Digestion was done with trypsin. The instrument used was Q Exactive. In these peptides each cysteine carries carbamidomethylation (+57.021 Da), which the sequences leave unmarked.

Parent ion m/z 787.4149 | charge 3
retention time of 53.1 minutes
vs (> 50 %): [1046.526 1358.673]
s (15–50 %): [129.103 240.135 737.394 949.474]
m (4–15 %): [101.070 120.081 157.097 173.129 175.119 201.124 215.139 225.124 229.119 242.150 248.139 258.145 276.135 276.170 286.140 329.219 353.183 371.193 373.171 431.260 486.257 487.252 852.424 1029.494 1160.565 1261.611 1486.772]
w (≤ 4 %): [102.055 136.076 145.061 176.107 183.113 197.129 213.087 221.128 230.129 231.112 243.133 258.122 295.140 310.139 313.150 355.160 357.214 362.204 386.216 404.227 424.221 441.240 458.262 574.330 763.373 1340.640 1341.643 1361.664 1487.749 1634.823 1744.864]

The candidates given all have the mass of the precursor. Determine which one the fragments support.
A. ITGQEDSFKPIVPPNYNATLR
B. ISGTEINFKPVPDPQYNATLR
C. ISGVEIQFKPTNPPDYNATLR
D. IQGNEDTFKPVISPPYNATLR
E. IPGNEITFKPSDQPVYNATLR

ISGVEIQFKPTNPPDYNATLR, listed as C. b and y ions that find a matching peak: 4 for A, 5 for B, 14 for C, 4 for D and 3 for E.

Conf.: 0.99
Fragment ions:
imm. Q: 101.070
imm. E: 102.055
imm. F: 120.081
int. GV-CO: 129.103
imm. Y: 136.076
int. SG: 145.061
int. GV: 157.097
a2: 173.129
y1: 175.119
b2-H2O: 183.113
int. TL-H2O: 197.129
b2: 201.124
int. PD: 213.087
int. TL: 215.139
int. EI-H2O: 225.124
int. VE: 229.119
b3-H2O: 240.135
int. IQ: 242.150
int. EI: 243.133
int. QF-CO: 248.139
b3: 258.145
int. QF: 276.135
int. FK: 276.170
int. GVE: 286.140
int. PTN-H2O: 295.140
int. PPD: 310.139
int. PTN: 313.150
a4: 329.219
int. EIQ-H2O: 353.183
b4: 357.214
int. EIQ: 371.193
int. SGVE: 373.171
int. QFK: 404.227
a5: 458.262
b5: 486.257
y5: 574.330
y6: 737.394
y7: 852.424
y8: 949.474
y9-NH3: 1029.494
y9: 1046.526
y10: 1160.565
y11: 1261.611
y12-NH3: 1341.643
y12: 1358.673
y13: 1486.772
y15-NH3: 1744.864